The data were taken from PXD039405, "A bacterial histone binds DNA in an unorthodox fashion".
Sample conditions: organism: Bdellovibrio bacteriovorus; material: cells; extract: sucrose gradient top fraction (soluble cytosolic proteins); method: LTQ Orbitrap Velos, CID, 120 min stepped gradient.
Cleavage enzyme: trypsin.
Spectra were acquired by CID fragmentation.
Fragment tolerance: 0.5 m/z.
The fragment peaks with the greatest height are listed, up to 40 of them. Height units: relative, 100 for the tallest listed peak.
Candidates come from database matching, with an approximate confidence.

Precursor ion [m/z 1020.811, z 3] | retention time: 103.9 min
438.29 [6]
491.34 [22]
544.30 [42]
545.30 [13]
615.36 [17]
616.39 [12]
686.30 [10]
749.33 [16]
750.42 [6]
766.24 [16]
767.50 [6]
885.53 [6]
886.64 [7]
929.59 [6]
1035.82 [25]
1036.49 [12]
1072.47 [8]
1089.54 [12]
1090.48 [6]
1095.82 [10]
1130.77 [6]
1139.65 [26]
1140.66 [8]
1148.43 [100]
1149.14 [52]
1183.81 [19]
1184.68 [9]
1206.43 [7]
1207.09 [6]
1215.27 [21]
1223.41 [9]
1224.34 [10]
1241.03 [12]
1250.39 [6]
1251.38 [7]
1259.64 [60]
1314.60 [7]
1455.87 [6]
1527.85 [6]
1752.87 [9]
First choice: YNVGFNAPGAPEAGATNGYNNPPTAAPGNTR (confidence 90%)
Mods: none
Elemental formula: C132H194N40O45
Backbone bonds with an ion: 10 of 30
Taxon: Bdellovibrio bacteriovorus
Precursor neutral mass: 3059.411 Da
Order not shown by the fragments: Y1-G4, P8-A10, P11-N20, P22-T24, P27-R31
Identified fragments: {"544.30": "y5", "615.36": "y6", "686.30": "y7", "491.34": "y10 2+", "1095.82": "y11", "1035.82": "y21 2+", "1148.43": "y24 2+", "1183.81": "y25 2+", "1241.03": "y26 2+", "1314.60": "y27 2+", "766.24": "b7", "1223.41": "b25 2+", "749.33": "b7-NH3", "545.30": "y5 13C"}